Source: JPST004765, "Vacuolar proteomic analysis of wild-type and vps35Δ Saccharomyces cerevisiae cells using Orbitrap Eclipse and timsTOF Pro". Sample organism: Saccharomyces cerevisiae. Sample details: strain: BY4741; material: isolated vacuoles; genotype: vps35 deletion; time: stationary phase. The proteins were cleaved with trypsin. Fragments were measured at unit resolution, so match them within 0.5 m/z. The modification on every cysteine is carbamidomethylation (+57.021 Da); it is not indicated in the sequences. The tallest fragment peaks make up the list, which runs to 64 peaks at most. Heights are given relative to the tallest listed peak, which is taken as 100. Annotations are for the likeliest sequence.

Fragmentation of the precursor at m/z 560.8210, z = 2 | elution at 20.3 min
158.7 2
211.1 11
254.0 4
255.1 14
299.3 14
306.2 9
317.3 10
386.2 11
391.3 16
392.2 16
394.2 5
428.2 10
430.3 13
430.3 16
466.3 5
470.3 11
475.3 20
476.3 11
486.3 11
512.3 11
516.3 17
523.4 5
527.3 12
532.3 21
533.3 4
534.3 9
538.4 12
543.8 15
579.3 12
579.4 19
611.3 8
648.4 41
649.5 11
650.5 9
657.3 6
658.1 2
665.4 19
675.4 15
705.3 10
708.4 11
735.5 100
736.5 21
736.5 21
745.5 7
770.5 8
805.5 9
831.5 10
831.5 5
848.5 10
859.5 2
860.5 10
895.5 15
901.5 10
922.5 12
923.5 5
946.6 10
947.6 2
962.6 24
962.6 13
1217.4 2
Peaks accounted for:
  735.5 y7
  648.4 y6
  962.6 y9
  532.3 y10++
  736.5 y7 M+1
  516.3 a6
  430.3 y4
  255.1 b3-H2O
  299.3 y3-H2O
  527.3 b6-NH3
  649.5 y6 M+1
  386.2 b4
  831.5 y8-NH3
  946.6 a10
  848.5 y8
  317.3 y3
  523.4 y10-H2O++
Top candidate: GTNLSAFILGK (0.99)
Elemental formula: C51H85N13O15 | Calculated monoisotopic mass: 1119.6288 Da | Bonds covered: 7 of 10 | Source protein: Vacuolar aminopeptidase 1 (APE1, P14904) | Protein positions: 108-118 | Taxon: Saccharomyces cerevisiae | Neutral mass: 1119.627 Da | Peptide ends: one end was not made by the enzyme